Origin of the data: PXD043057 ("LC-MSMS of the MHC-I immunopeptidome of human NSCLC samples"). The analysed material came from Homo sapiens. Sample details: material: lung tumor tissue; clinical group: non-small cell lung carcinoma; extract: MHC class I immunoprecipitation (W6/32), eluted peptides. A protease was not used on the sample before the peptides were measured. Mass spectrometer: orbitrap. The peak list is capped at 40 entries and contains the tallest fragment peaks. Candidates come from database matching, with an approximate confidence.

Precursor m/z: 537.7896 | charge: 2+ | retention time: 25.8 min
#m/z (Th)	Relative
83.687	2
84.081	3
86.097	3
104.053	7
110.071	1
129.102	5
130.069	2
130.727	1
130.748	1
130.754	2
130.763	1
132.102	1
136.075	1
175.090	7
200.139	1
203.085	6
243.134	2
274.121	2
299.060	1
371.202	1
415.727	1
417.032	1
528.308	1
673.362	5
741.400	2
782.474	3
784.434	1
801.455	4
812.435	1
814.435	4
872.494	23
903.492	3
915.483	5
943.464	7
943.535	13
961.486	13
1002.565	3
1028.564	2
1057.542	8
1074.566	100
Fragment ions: {"132.102": "y1 +L", "673.362": "y5", "801.455": "y6 +K", "872.494": "y7 +A", "943.535": "y8 +A", "203.085": "b2 +MA", "274.121": "b3 +A", "814.435": "b7", "243.134": "y2-H2O", "784.434": "y6-NH3", "175.090": "a2", "1074.566": "precursor", "84.081": "imm(K-NH3)", "86.097": "imm(L/I)", "104.053": "imm(M)"}
Peptide call: MAAKRQQEL, high, 99%
Molecular formula: C44H79N15O14S
Theoretical neutral mass: 1073.5652 Da
Intensity explained: 71%
Bond coverage: 6 of 8
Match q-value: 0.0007
Protein: Catenin alpha-1 (CTNNA1, P35221)
Location: 190-198
Protein's organism: Homo sapiens
Residues the ladder does not order: R5-Q7